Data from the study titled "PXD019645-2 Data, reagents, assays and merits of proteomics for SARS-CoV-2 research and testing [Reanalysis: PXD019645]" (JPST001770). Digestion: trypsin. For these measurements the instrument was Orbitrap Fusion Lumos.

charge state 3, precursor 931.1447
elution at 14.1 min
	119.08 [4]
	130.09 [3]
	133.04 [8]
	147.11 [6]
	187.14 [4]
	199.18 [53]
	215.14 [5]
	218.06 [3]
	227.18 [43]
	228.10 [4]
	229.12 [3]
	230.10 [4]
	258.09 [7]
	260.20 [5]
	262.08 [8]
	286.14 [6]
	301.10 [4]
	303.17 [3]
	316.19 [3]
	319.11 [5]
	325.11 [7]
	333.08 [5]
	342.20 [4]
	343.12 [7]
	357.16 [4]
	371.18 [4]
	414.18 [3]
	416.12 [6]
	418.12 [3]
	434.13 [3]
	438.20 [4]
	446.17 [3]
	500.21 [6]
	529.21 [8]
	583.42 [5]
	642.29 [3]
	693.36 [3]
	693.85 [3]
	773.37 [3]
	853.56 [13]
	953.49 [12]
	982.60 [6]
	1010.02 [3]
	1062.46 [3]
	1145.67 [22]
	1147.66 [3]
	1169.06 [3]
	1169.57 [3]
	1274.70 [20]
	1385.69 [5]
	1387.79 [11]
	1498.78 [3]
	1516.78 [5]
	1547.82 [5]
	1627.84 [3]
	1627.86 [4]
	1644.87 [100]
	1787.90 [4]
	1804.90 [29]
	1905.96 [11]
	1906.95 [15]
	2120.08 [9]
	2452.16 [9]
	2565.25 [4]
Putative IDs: {"ILLDGC[+57.0215]TITC[+57.0215]PC[+57.0215]LEYENRPLLIK": "very strong"}
Modified residues: carbamidomethylation on C6, carbamidomethylation on C10 and carbamidomethylation on C12; Elemental formula: C122H203N31O37S3; Monoisotopic mass: 2790.4118 Da; Mass error: +0.2 ppm; Share of listed intensity explained: 82%; Backbone bonds with an ion: 18 of 22; Stretches of unproven order: G5-C6, N17-R18, P19-L20
Annotation: 147.11 is y1 | 260.20 is y2 | 187.14 is y3^2 | 583.42 is y5 | 853.56 is y7 | 982.60 is y8 | 1145.67 is y9 | 1274.70 is y10 | 1387.79 is y11 | 1547.82 is y12 | 1644.87 is y13 | 1804.90 is y14 | 1905.96 is y15 | 953.49 is y15^2 | 1010.02 is y16^2 | 2120.08 is y17 | 1169.06 is y19^2 | 2452.16 is y20 | 2565.25 is y21 | 227.18 is b2 | 130.09 is y1-NH3 | 1627.86 is y13-NH3 | 1787.90 is y14-NH3 | 199.18 is a2 | 215.14 is int TI | 218.06 is int GC[+57.0215] | 229.12 is int LD | 230.10 is int C[+57.0215]P-CO | 258.09 is int C[+57.0215]P | 262.08 is int C[+57.0215]T | 286.14 is int LDG | 301.10 is int GC[+57.0215]T-H2O | 316.19 is int TIT | 319.11 is int GC[+57.0215]T | 333.08 is int DGC[+57.0215] | 342.20 is int LLD | 371.18 is int PC[+57.0215]L | 418.12 is int C[+57.0215]PC[+57.0215] | 434.13 is int DGC[+57.0215]T | 446.17 is int LDGC[+57.0215] | 500.21 is int PC[+57.0215]LE | 133.04 is immonium C(cam)